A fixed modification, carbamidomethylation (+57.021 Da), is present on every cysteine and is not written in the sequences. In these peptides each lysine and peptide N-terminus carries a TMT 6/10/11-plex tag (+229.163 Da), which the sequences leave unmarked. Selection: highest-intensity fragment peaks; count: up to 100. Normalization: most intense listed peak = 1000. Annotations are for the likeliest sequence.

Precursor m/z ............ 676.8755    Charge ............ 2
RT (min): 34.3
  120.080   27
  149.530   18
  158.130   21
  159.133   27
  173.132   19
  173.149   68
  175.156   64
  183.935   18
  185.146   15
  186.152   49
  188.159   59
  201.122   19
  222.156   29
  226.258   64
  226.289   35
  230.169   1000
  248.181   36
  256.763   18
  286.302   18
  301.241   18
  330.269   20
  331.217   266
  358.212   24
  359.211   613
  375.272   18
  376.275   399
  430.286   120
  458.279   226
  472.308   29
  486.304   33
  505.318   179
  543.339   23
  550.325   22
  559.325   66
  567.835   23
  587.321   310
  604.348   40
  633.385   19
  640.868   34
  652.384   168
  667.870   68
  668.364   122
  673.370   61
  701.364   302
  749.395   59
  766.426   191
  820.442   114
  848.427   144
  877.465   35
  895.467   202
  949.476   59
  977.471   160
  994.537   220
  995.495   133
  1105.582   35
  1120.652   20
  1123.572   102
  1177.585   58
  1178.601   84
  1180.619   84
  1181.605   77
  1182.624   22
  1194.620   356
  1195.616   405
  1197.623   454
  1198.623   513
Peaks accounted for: {"376.28": "y(1)", "505.32": "y(2)", "652.38": "y(3)", "766.43": "y(4)", "895.47": "y(5)", "994.54": "y(6)", "359.21": "b(1)", "458.28": "b(2)", "587.32": "b(3)", "701.36": "b(4)", "848.43": "b(5)", "977.47": "b(6)", "749.40": "y(4)-NH3", "877.47": "y(5)-H2O", "331.22": "a(1)", "430.29": "a(2)", "559.33": "a(3)", "673.37": "a(4)", "820.44": "a(5)", "949.48": "a(6)", "667.87": "precursor-H2O²⁺", "668.36": "precursor-NH3²⁺", "120.08": "immonium F", "230.17": "cleaved tag"}
Shortlist:
1) EVENFEK (99%)
Formula: C55[13C]8H99N11[15N]2O19 | Error: -1.8 ppm | Explained intensity: 61% | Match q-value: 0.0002 | Precursor neutral mass: 1351.736 Da | Residues whose order the peaks leave open: none

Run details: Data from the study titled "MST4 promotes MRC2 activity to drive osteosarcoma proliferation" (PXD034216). Organism(s): Homo sapiens. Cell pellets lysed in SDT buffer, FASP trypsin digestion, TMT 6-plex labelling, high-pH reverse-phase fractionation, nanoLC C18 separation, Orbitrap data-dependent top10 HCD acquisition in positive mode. Sample conditions: strain: SaOS-2; material: osteosarcoma cells; tmt mix: MST4 overexpression and empty vector control, three replicates each. The protease used was trypsin. Fragmentation by HCD; spectra measured on Orbitrap Fusion.